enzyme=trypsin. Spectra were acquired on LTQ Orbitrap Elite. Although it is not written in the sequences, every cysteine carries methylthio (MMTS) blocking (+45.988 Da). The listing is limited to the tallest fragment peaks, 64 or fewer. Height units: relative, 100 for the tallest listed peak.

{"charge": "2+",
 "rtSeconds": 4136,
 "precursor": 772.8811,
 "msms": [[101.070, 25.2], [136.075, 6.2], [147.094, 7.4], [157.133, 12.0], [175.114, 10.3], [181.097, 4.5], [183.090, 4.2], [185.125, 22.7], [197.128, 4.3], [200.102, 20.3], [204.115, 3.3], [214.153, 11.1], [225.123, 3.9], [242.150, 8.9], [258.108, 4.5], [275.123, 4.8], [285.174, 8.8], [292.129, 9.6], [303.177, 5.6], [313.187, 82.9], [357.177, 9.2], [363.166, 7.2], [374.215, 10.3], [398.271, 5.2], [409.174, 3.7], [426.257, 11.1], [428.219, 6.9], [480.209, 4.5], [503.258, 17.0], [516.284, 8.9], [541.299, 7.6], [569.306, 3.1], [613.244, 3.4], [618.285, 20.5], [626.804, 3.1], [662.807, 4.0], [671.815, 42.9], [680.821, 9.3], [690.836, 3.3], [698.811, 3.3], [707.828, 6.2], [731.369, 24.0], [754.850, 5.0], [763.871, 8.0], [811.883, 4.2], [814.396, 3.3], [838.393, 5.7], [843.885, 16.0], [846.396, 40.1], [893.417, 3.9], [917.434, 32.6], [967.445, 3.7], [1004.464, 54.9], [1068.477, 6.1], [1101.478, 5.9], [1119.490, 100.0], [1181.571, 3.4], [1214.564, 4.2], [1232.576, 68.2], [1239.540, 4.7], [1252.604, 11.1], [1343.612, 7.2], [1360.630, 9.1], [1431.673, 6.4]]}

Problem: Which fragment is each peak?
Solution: 101.07 imm. Q | 157.13 a2 | 200.10 internal AQ | 214.15 internal QL-CO | 242.15 internal QL | 303.18 y2 | 313.19 b3 | 357.18 internal QLD | 374.22 y3 | 503.26 y4 | 541.30 b5 | 618.29 y5 | 671.82 y12-H2O 2+ | 680.82 y12 2+ | 707.83 y13-NH3 2+ | 731.37 y6 | 763.87 precursor-H2O 2+ | 814.40 b8 | 846.40 y7 | 917.43 y8 | 1004.46 y9 | 1101.48 y10-H2O | 1119.49 y10 | 1214.56 y11-H2O | 1232.58 y11 | 1343.61 y12-NH3 | 1360.63 y12 | 1431.67 y13

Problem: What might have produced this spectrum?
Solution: IAQLDSADLDEAQR (confidence 0.99)

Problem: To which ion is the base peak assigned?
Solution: m/z 1119.490 is due to y10, that is, the last 10 residues (DSADLDEAQR), charge 1+.

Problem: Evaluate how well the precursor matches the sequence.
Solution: The m/z calculates to 772.8812, so the error is -0.1 ppm.

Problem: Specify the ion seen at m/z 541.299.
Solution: At m/z 541.299: b5, corresponding to the first 5 residues (IAQLD), charge 1+.

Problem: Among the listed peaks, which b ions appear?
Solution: b3, b5 and b8.